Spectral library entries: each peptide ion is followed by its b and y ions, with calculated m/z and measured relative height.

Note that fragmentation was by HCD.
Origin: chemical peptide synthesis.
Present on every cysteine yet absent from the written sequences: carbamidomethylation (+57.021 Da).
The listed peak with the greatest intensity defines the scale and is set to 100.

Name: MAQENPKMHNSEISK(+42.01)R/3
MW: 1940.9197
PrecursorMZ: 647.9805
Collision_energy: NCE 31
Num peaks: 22
175.119 6 y(1)
203.085 25 b(2)
331.143 18 b(3)
432.257 14 y(3)
460.186 6 b(4)
506.762 16 y(8)(2+)
534.242 11 b(9)(2+)
545.341 25 y(4)
572.282 6 y(9)(2+)
591.263 4 b(10)(2+)
636.330 21 y(10)(2+)
674.383 20 y(5)
684.856 100 y(11)(2+)
741.878 48 y(12)(2+)
761.415 38 y(6)
806.399 65 y(13)(2+)
870.428 43 y(14)(2+)
875.458 38 y(7)
905.947 55 y(15)(2+)
1012.517 26 y(8)
1143.557 23 y(9)
1368.705 4 y(11)

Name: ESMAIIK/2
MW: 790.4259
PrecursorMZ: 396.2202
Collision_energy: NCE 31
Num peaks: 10
147.113 88 y(1)
217.082 3 b(2)
260.197 100 y(2)
288.183 3 y(5)(2+)
348.122 1 b(3)
373.281 33 y(3)
419.159 2 b(4)
444.318 82 y(4)
575.359 24 y(5)
662.391 9 y(6)

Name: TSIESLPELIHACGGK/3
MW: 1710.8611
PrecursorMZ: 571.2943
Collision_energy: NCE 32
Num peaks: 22
147.113 1 y(1)
189.087 19 b(2)
204.134 2 y(2)
261.156 4 y(3)
302.171 3 b(3)
315.145 2 y(6)(2+)
421.186 6 y(4)
428.229 3 y(8)(2+)
431.214 2 b(4)
492.223 9 y(5)
492.750 3 y(9)(2+)
541.277 100 y(10)(2+)
597.819 10 y(11)(2+)
629.282 24 y(6)
641.335 12 y(12)(2+)
705.856 12 y(13)(2+)
742.366 12 y(7)
762.398 3 y(14)(2+)
855.451 11 y(8)
984.493 6 y(9)
1081.546 43 y(10)
1281.662 3 y(12)

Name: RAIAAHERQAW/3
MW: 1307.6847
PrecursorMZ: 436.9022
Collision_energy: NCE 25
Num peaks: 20
205.097 26 y(1)
276.134 6 y(2)
310.685 27 b(6)(2+)
341.230 4 b(3)
375.206 28 b(7)(2+)
412.267 17 b(4)
413.701 43 y(6)(2+)
449.220 4 y(7)(2+)
453.257 13 b(8)(2+)
483.304 67 b(5)
484.738 1 y(8)(2+)
517.286 26 b(9)(2+)
541.281 2 y(9)(2+)
552.805 100 b(10)(2+)
560.294 18 y(4)
576.799 4 y(10)(2+)
620.363 1 b(6)
689.337 54 y(5)
826.395 11 y(6)
897.433 2 y(7)

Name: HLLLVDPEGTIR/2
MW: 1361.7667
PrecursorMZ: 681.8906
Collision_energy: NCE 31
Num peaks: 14
175.119 11 y(1)
251.150 71 b(2)
364.234 20 b(3)
446.272 8 y(4)
477.318 11 b(4)
575.315 1 y(5)
576.387 4 b(5)
672.367 100 y(6)
691.414 11 b(6)
787.394 14 y(7)
886.463 20 y(8)
999.547 27 y(9)
1112.631 63 y(10)
1225.715 12 y(11)

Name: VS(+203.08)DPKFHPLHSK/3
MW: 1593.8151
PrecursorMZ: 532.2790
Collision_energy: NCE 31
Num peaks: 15
147.113 4 y(1)
234.145 14 y(2)
291.174 3 y(5)(2+)
371.204 12 y(3)
433.238 1 y(7)(2+)
484.288 3 y(4)
497.285 2 y(8)(2+)
545.811 100 y(9)(2+)
581.341 29 y(5)
603.325 8 y(10)(2+)
718.399 8 y(6)
865.468 14 y(7)
993.563 4 y(8)
1090.616 9 y(9)
1205.643 1 y(10)

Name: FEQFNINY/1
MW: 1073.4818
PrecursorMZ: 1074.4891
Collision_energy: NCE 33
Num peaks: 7
182.081 2 y(1)
277.118 43 b(2)
296.124 17 y(2)
405.177 100 b(3)
552.245 27 b(4)
666.288 24 b(5)
779.372 23 b(6)

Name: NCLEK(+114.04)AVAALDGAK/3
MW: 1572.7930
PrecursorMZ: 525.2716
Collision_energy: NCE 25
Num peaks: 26
147.113 5 y(1)
275.081 19 b(2)
275.171 7 y(3)
287.663 2 y(6)(2+)
323.182 5 y(7)(2+)
372.716 3 y(8)(2+)
380.176 2 b(5)(2+)
388.165 7 b(3)
390.198 5 y(4)
415.695 9 b(6)(2+)
465.229 10 b(7)(2+)
500.748 5 b(8)(2+)
503.282 19 y(5)
517.208 10 b(4)
529.304 7 y(10)(2+)
574.320 43 y(6)
593.825 4 y(11)(2+)
645.357 100 y(7)
650.367 18 y(12)(2+)
714.351 3 b(13)(2+)
730.382 9 y(13)(2+)
744.425 24 y(8)
759.345 4 b(5)
815.462 9 y(9)
830.383 23 b(6)
929.451 4 b(7)

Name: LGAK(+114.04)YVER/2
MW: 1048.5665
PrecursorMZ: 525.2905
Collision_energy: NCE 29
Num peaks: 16
171.113 28 b(2)
175.119 25 y(1)
242.150 8 b(3)
304.162 21 y(2)
403.230 30 y(3)
404.719 27 y(5)(2+)
440.238 59 y(6)(2+)
468.749 63 y(7)(2+)
484.288 14 b(4)
566.293 100 y(4)
647.351 8 b(5)
746.420 5 b(6)
808.431 37 y(5)
875.462 4 b(7)
879.468 38 y(6)
936.490 86 y(7)

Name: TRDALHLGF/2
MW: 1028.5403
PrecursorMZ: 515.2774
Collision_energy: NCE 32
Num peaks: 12
166.086 7 y(1)
223.108 9 y(2)
336.192 5 y(3)
347.685 100 b(6)(2+)
373.183 2 b(3)
404.227 20 b(7)(2+)
432.738 22 b(8)(2+)
444.220 3 b(4)
473.251 4 y(4)
557.304 51 b(5)
694.363 50 b(6)
807.447 1 b(7)

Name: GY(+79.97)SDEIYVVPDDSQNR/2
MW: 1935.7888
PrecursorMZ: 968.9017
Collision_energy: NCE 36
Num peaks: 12
175.119 26 y(1)
301.058 24 b(2)
503.117 6 b(4)
504.252 45 y(4)
619.279 19 y(5)
632.160 6 b(5)
734.306 5 y(6)
831.359 100 y(7)
930.428 34 y(8)
1029.496 20 y(9)
1192.559 44 y(10)
1305.643 7 y(11)

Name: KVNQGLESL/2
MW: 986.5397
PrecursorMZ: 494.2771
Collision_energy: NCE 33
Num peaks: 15
132.102 74 y(1)
219.134 100 y(2)
228.171 4 b(2)
235.640 4 b(4)(2+)
264.150 7 b(5)(2+)
320.692 2 b(6)(2+)
342.214 6 b(3)
348.177 3 y(3)
385.214 6 b(7)(2+)
428.730 2 b(8)(2+)
470.272 7 b(4)
527.294 30 b(5)
640.378 39 b(6)
769.420 46 b(7)
856.452 19 b(8)